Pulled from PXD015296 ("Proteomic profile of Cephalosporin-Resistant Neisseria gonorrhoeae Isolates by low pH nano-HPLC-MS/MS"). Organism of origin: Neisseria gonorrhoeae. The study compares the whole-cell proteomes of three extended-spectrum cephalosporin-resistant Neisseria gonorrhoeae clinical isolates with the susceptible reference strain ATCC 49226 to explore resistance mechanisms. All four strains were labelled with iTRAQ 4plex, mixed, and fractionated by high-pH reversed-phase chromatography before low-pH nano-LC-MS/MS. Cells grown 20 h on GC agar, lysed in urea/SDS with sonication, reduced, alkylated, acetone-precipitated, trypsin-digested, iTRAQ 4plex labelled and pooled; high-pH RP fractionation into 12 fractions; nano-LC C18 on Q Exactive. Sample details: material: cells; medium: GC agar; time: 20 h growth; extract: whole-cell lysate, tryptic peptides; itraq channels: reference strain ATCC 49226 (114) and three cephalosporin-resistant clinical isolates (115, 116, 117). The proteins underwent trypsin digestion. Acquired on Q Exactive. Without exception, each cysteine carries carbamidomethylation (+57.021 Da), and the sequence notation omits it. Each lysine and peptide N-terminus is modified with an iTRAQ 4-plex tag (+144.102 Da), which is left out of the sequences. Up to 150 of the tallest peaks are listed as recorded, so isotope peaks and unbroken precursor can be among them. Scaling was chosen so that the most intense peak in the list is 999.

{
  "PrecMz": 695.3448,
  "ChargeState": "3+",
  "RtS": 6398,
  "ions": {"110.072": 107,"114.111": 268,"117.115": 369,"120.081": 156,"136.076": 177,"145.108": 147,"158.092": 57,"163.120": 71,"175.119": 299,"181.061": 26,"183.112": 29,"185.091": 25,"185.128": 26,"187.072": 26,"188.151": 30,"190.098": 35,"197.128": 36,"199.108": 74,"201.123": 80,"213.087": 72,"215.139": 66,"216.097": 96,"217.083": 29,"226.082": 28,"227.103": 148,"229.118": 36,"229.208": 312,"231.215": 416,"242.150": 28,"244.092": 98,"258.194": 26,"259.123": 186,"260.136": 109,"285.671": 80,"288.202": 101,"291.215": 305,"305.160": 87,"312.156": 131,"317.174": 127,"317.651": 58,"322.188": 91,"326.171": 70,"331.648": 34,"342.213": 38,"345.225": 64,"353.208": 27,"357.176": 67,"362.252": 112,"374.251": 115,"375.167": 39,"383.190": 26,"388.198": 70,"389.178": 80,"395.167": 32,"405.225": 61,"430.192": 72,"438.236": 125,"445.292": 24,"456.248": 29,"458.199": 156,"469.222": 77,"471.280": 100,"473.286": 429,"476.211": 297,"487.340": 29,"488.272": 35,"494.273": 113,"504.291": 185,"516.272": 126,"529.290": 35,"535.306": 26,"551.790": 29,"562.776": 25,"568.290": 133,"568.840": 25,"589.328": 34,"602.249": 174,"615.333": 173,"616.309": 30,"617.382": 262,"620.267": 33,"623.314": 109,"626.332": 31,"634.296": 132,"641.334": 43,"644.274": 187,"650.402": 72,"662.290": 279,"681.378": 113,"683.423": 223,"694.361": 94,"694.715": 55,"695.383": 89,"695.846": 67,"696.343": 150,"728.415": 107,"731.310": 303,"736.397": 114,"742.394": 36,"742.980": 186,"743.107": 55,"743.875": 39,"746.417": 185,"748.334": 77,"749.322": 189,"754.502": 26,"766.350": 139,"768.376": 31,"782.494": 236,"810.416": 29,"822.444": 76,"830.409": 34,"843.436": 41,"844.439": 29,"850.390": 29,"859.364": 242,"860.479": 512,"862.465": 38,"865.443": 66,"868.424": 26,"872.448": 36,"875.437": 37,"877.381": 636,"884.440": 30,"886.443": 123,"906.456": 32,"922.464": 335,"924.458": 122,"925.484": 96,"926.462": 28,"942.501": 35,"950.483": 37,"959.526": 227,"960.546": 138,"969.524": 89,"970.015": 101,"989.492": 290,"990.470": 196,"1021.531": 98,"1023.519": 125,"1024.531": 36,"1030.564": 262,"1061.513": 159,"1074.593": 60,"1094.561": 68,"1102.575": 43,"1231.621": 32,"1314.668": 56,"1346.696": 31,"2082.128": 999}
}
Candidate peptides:
#1 DESWSQLAVNELVM(+15.99)FR: 99%
Modifications: oxidation on M14
Calculated monoisotopic mass: 2083.0166 Da
Cleavages seen: 15 of 15
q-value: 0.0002
Order taken from the database: none
Peak labels:
114.111,reporter
117.115,reporter
120.081,imm(F)
145.108,tag ion
158.092,y1-NH3
175.119,y1
260.136,b1
305.160,y2-NH3
322.188,y2
357.176,internal NEL
389.178,b2
405.225,y3-CH4SO
456.248,internal VNEL
458.199,b3-H2O
469.222,y3
476.211,b3
504.291,y4-CH4SO
568.290,y4
634.296,a4
644.274,b4-H2O
662.290,b4
681.378,y5
731.310,b5-H2O
746.417,y6-CH4SO
749.322,b5
810.416,y6
859.364,b6-H2O
877.381,b6
906.456,y7-H2O
924.458,y7
959.526,y8-CH4SO
990.470,b7
1023.519,y8
1030.564,y9-CH4SO
1061.513,b8
1094.561,y9